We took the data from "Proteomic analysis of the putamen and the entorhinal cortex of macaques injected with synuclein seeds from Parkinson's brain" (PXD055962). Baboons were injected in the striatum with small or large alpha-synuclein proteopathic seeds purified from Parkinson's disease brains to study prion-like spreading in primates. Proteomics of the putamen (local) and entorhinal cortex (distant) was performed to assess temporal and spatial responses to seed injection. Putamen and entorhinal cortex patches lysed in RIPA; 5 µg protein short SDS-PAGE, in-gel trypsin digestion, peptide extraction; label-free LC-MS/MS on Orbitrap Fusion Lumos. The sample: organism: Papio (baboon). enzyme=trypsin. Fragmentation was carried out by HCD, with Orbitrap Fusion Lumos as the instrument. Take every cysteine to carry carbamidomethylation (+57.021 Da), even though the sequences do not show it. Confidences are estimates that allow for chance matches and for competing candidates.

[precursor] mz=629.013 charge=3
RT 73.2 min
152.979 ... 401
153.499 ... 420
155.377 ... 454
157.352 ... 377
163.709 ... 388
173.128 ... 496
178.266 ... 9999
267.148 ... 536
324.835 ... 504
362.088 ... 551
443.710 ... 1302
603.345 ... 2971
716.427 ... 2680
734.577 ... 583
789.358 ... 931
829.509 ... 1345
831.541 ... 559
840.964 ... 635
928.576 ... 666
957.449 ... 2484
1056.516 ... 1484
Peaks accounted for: y5 (603.345), y6 (716.427), y7 (829.509), y8 (928.576), b7 (789.358), b8²⁺ (443.710), b9 (957.449), b10 (1056.516)
Matches:
1) SSLKEEDPAVLISEVLR, 90%
Modified residues: none; Calculated monoisotopic mass: 1884.0204 Da; Intensity explained: 47%; Protein match: Mitochondrial fission regulator (MTFR1L, A0A096MZ02); Precursor neutral mass: 1884.017 Da